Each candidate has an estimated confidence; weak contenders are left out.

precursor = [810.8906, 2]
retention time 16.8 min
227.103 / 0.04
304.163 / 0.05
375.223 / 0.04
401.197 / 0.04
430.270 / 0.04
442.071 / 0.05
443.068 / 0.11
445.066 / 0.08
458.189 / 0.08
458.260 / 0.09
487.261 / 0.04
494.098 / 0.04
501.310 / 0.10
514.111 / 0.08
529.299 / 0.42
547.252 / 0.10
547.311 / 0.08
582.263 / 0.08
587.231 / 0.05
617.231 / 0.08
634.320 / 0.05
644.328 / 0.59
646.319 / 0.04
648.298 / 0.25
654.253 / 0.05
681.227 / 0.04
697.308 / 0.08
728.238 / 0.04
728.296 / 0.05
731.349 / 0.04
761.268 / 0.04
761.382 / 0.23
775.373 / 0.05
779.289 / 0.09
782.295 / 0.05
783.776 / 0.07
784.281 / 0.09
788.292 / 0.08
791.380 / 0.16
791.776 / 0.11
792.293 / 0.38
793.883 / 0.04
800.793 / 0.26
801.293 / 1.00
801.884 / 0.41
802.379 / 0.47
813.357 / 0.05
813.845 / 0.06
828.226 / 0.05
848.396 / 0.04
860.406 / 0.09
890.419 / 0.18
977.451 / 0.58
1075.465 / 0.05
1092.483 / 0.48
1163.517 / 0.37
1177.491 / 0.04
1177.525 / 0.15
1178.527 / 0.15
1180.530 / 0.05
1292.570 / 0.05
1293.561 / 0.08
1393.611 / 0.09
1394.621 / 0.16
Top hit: KVTEAN(deam)SELTNEER
Reliability: almost certain, 99%
Mods: deamidation on N6 | Chemical formula: C65H109N19O29 | Calculated mass: 1619.7639 Da | Matched intensity: 53% | Precursor neutral mass: 1619.767 Da
Peak labels: y2 at 304.163, a4 at 430.270, b4 at 458.260, b5 at 529.299, y4 at 547.252, y10^2+ at 582.263, b6 at 644.328, y5 at 648.298, y12^2+ at 697.308, b7 at 731.349, y6 at 761.382, prec-H2O^2+ at 801.884, prec-NH3^2+ at 802.379, b8 at 860.406, y7 at 890.419, y8 at 977.451, y9-NH3 at 1075.465, y9 at 1092.483, y10 at 1163.517, y11 at 1292.570, y12 at 1393.611, y12 iso1 at 1394.621

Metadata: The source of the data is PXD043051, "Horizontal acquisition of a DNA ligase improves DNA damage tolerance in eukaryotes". The sample comes from Adineta vaga. Recorded for this sample: material: whole animal soluble protein extract. The proteins had been digested by trypsin. Spectra were acquired on timsTOF Pro.